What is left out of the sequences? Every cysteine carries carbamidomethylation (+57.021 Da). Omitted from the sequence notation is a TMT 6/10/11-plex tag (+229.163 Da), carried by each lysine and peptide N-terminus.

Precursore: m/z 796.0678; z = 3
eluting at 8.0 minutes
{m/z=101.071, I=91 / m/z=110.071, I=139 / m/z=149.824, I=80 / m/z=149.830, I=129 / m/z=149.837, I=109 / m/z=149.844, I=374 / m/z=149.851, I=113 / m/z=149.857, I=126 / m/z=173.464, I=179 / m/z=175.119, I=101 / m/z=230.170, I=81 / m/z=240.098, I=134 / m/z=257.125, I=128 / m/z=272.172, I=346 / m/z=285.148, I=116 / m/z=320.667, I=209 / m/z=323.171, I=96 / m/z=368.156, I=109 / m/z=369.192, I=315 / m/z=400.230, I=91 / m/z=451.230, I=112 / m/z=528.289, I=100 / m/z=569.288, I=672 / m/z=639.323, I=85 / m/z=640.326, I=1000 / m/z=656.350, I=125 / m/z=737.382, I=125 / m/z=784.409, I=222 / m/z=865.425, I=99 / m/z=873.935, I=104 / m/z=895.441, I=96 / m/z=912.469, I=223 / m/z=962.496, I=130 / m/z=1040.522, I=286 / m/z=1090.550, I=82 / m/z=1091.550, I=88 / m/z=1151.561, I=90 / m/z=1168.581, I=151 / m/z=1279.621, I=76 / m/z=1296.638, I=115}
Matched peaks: 175.119 -> y1 +R | 272.172 -> y2 +P | 400.230 -> y3 +Q | 528.289 -> y4 +Q | 656.350 -> y5 +Q | 784.409 -> y6 +Q | 912.469 -> y7 +Q | 1040.522 -> y8 +Q | 1168.581 -> y9 +Q | 1296.638 -> y10 +Q | 873.935 -> y14(2+) | 569.288 -> b3 +SHD | 285.148 -> b3(2+) | 640.326 -> b4 +A | 320.667 -> b4(2+) | 737.382 -> b5 +P | 369.192 -> b5(2+) | 962.496 -> b7 +PQ | 1090.550 -> b8 +Q | 639.323 -> y5-NH3 | 895.441 -> y7-NH3 | 1151.561 -> y9-NH3 | 1279.621 -> y10-NH3 | 865.425 -> y14-NH3(2+) | 257.125 -> int QQ | 323.171 -> int PPQ | 451.230 -> int PPQQ | 101.071 -> immonium Q | 110.071 -> immonium H | 230.170 -> whole tag | 1091.550 -> b8 13C
Leading candidate: SHDAPPQQQQQQQQQQPR
Confidence: near certain
Other candidates: none
Modifications: only the fixed ones; Molecular formula: C95[13C]4H157N34[15N]O34; Matched intensity: 81%; Cleavages seen: 14 of 17; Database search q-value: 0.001; Protein: Uncharacterized protein (CTHT_0053710, G0SBI6); Residues whose order the peaks leave open: S1-D3, P6-Q7

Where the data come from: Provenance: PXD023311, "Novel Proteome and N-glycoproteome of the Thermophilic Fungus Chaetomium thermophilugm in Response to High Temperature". Species sampled: Thermochaetoides thermophila. Peptides were produced with trypsin as the protease. Recorded with HCD fragmentation (instrument: Q Exactive Plus).